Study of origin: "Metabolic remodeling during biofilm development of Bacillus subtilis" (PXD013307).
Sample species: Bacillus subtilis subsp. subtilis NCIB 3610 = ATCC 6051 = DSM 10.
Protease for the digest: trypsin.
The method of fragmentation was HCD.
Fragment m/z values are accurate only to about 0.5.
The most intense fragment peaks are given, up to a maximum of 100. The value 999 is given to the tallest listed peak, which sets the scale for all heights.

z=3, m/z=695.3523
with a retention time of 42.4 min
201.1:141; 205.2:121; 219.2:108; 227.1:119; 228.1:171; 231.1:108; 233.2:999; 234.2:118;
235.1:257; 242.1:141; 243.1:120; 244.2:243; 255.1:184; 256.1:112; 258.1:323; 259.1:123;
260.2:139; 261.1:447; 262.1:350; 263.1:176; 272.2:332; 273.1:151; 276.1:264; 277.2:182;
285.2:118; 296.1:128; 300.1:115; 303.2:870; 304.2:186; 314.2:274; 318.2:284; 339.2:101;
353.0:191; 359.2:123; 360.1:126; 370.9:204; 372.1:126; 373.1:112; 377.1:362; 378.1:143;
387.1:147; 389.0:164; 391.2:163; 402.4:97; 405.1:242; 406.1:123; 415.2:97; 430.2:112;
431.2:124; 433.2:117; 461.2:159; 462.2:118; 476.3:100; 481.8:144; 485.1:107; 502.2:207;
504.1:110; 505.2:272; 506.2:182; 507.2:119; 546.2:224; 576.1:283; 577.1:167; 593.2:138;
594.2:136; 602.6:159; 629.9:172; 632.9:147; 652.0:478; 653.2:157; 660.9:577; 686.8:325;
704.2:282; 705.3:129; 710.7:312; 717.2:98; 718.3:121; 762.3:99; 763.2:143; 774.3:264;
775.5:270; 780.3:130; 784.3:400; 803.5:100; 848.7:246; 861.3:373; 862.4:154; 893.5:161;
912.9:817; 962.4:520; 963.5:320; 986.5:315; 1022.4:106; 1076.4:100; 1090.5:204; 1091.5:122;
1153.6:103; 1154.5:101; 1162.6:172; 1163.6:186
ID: IFGAEFVGTSITSGGNGADKR (confident)
Chemical formula: C90H142N26O31
Precursor error: +0.8 ppm
Taxon: Bacillus subtilis
Measured neutral mass: 2083.035 Da
Residues whose order the peaks leave open: I1-F2, G8-T9, G15-N16, G17-D19, K20-R21
Assigned peaks: y2 +KR = 303.2, y5 +GAD = 546.2, y7 +GN = 717.2, y8 +G = 774.3, y9 +S = 861.3, y10 +T = 962.4, y10²⁺ = 481.8, y12 +SI = 1162.6, y14²⁺ +GT = 660.9, y15²⁺ +V = 710.7, y16²⁺ +F = 784.3, y17²⁺ +E = 848.7, y19²⁺ +GA = 912.9, b2 +IF = 261.1, b3 +G = 318.2, b4 +A = 389.0, b10²⁺ = 505.2, y2-H2O = 285.2, b3-H2O = 300.1, a2 = 233.2, y9 isotope = 862.4, y10 isotope = 963.5